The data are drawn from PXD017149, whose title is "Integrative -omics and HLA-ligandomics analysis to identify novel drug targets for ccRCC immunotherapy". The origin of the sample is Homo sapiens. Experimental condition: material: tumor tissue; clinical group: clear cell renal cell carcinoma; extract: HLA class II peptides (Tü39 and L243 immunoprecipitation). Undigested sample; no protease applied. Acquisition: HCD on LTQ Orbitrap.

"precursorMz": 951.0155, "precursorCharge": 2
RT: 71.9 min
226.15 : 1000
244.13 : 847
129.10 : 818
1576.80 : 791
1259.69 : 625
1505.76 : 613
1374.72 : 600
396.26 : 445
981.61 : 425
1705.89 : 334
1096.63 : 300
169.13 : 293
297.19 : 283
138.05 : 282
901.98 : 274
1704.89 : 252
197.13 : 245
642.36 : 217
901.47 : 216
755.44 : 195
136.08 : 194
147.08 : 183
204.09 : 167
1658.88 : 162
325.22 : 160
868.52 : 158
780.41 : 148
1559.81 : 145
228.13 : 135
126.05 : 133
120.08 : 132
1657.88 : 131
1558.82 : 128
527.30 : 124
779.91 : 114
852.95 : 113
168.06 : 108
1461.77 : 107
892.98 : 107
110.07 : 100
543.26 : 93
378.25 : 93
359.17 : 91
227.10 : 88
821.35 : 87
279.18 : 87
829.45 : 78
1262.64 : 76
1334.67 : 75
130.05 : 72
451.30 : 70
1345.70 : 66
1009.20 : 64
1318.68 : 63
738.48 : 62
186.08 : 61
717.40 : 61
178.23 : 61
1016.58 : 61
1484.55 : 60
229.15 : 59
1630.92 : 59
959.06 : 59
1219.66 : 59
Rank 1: VPKAMDYDLLLRLEPQ
Est. probability: 99%
Modified residues: none
Theoretical neutral mass: 1900.0128 Da
Bonds covered: 12 of 15
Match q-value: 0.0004
From protein: Laminin subunit beta-2 (LAMB2, P55268)
Residues: 615-630
Taxon: Homo sapiens
Precursor neutral mass: 1900.016 Da
Order not fixed by the main ion series: D6-Y7, R12-E14
Identified fragments: 130.05 y1-NH3, 136.08 Imm-Y, 147.08 y1, 169.13 a2, 197.13 b2, 226.15 int. PK, 227.10 y2-NH3, 244.13 y2, 297.19 int. PKA, 325.22 b3, 378.25 b4-H2O, 396.26 b4, 527.30 b5, 543.26 int. PKAMD, 642.36 y5, 755.44 y6, 829.45 b14^2+, 852.95 y14^2+, 868.52 y7, 901.47 y15^2+, 901.98 y15^2+ isotope, 981.61 y8, 1096.63 y9, 1374.72 y11, 1505.76 y12, 1576.80 y13, 1657.88 b14, 1658.88 b14 isotope, 1704.89 y14, 1705.89 y14 isotope